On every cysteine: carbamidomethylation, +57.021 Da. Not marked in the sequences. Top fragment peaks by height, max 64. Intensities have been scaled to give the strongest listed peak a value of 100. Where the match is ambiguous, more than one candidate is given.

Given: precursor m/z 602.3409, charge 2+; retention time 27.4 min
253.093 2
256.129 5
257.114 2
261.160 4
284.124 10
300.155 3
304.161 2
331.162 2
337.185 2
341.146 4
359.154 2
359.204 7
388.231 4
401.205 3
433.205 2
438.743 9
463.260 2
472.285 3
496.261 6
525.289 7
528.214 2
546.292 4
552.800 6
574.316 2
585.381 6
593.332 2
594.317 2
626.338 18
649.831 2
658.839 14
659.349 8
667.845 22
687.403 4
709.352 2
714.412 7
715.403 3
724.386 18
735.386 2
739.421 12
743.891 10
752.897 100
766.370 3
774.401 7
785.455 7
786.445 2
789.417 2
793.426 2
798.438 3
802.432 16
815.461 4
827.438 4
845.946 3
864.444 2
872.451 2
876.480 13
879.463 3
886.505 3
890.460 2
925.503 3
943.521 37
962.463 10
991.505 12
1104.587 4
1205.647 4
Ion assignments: 261.160 b2 | 359.204 y3 | 463.260 y9-H2O 2+ | 472.285 y4 | 585.381 y5 | 593.332 precursor-H2O 2+ | 714.412 y6 | 785.455 y7 | 886.505 y8 | 925.503 y9-H2O | 943.521 y9
Suggested sequence: FIGTAELLPSR
Reliability: secure
Modifications: none; Elemental formula: C55H90N14O16; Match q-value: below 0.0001; Protein match: ABC-three component systems C-terminal domain-containing protein (MXAN_1904, Q1DB24); Location: 44-54
Further peaks fit a co-eluting peptide: ELGMDLIEER/2 at m/z 602.79, with 300.155 b3 | 304.161 y2 | 433.205 y3 | 546.292 y4 | 774.401 y6 | 962.463 y8

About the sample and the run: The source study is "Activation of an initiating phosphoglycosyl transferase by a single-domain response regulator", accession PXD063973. Sample source (organism): Myxococcus xanthus DK 1622. Proteolytic enzyme: trypsin. The spectra come from Orbitrap Exploris 480, and fragmentation was by HCD.